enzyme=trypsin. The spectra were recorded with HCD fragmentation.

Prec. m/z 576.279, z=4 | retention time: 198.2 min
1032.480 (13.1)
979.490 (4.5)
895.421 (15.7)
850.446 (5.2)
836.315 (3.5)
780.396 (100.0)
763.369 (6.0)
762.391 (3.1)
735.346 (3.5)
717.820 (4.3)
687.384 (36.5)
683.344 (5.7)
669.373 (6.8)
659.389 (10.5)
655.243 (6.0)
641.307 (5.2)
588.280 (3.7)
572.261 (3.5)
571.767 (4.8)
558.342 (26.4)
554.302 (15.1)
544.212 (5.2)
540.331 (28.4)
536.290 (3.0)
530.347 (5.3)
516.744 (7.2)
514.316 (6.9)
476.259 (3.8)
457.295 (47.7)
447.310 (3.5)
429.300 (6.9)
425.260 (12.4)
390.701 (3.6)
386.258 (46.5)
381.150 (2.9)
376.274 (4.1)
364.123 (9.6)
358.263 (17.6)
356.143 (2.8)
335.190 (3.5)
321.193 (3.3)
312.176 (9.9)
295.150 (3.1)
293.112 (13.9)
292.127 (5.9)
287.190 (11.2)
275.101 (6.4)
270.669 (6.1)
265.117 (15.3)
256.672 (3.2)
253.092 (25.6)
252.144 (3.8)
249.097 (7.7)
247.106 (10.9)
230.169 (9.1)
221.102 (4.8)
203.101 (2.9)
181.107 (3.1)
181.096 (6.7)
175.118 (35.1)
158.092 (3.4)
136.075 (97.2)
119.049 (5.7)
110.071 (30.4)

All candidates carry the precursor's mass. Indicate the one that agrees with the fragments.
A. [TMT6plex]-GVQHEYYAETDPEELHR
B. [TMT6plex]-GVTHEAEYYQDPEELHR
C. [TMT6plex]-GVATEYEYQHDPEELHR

C, peptide [TMT6plex]-GVATEYEYQHDPEELHR. b and y ion matches: 11 for A, 10 for B and 17 for C.

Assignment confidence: 99%
Assigned peaks: 175.118 [y1], 312.176 [y2], 425.260 [y3], 554.302 [y4], 683.344 [y5], 780.396 [y6], 390.701 [y6++], 895.421 [y7], 1032.480 [y8], 516.744 [y8++], 287.190 [b1], 386.258 [b2], 457.295 [b3], 558.342 [b4], 687.384 [b5], 850.446 [b6], 979.490 [b7], 158.092 [y1-NH3], 295.150 [y2-NH3], 536.290 [y4-H2O], 762.391 [y6-H2O], 763.369 [y6-NH3], 572.261 [y9-NH3++], 717.820 [y11-H2O++], 540.331 [b4-H2O], 669.373 [b5-H2O], 358.263 [a2], 429.300 [a3], 530.347 [a4], 659.389 [a5], 253.092 [internal HD], 265.117 [internal EY-CO], 275.101 [internal EY-H2O], 292.127 [internal YQ], 293.112 [internal EY], 356.143 [internal PEE], 381.150 [internal QHD], 544.212 [internal YQHD], 110.071 [H immonium], 136.075 [Y immonium], 230.169 [tag ion]